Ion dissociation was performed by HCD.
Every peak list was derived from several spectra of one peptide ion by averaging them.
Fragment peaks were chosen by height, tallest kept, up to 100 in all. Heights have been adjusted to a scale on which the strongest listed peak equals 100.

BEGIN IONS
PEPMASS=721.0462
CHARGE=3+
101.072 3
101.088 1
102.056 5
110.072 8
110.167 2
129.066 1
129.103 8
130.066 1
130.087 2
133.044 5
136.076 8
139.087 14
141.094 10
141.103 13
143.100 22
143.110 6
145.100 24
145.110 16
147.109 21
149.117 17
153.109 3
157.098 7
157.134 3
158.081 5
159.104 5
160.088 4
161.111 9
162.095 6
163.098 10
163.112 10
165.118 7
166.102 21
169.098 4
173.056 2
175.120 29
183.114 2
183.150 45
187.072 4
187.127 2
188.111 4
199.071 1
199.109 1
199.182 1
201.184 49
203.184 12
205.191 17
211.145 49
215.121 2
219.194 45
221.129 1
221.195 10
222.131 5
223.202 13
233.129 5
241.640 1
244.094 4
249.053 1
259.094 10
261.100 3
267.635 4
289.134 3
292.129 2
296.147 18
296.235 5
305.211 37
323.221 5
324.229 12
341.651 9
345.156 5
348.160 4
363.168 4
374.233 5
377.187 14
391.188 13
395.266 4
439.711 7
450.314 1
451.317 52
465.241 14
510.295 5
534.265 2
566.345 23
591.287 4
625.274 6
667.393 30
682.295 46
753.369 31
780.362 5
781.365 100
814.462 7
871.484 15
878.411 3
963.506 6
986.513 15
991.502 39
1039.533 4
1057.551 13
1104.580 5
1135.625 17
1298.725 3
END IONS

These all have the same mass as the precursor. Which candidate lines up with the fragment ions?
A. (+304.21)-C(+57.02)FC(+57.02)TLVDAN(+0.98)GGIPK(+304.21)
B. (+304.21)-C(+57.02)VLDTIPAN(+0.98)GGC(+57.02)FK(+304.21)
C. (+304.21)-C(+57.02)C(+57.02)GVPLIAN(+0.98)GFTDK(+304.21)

(+304.21)-C(+57.02)C(+57.02)GVPLIAN(+0.98)GFTDK(+304.21), option C.

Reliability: 99%
Explained peaks: 451.317 y1, 566.345 y2, 667.393 y3, 814.462 y4, 871.484 y5, 986.513 y6, 1057.551 y7, 465.241 b1, 625.274 b2, 682.295 b3, 781.365 b4, 878.411 b5, 991.502 b6, 1104.580 b7, 1039.533 y7-H2O, 753.369 a4, 963.506 a6, 244.094 int. AN(+0.98)G, 324.229 int. PLI, 395.266 int. PLIA, 510.295 int. PLIAN(+0.98), 133.044 immonium C(cam), 305.211 cleaved tag